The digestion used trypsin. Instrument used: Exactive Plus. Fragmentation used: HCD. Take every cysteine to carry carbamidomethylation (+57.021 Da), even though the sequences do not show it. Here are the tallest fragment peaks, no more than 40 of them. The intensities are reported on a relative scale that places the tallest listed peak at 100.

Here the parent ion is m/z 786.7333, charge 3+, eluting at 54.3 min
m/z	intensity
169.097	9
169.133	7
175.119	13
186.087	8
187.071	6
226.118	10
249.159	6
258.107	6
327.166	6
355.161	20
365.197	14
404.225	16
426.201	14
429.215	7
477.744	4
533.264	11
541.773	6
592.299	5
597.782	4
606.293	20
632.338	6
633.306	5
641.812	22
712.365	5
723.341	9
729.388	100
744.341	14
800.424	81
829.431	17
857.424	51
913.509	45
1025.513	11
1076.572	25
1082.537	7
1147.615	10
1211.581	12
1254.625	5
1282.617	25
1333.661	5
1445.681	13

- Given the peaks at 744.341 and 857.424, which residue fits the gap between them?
  Between the peaks lies a gap of 113.083, matching leucine or isoleucine (L/I), for which the residue mass is 113.084.

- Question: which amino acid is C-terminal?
  R = arginine.

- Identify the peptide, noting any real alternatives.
  * RPGDFGNLPAGEAYIAPVEGTAR (confident)

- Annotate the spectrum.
  y7 729.388 | y8 800.424 | b8 857.424 | y9 913.509 | y10 1076.572 | b13 1282.617 | b13++ 641.812 | b12++ 606.293 | int(PAGE) 355.161 | a8 829.431 | y4 404.225 | int(PAGEA) 426.201 | b7 744.341 | y7++ 365.197 | y1 175.119 | b14 1445.681 | b12 1211.581 | b10 1025.513 | y5 533.264 | int(PAG) 226.118 | y11 1147.615 | b14++ 723.341 | int(PA) 169.097 | b11 1082.537 | b8++ 429.215 | int(AGE) 258.107 | y6 632.338 | int(GE) 187.071 | b11++ 541.773 | y7-NH3 712.365 | a13 1254.625 | b9++ 477.744 | b12-NH3++ 597.782

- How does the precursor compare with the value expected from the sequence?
  The computed m/z is 786.7327; the error is therefore +0.7 ppm.

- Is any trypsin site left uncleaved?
  No site was missed.

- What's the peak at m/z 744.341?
  m/z 744.341 is b7: the first 7 residues (RPGDFGN), charge 1+.

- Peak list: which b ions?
  b7, b8, b9, b10, b11, b12, b13 and b14.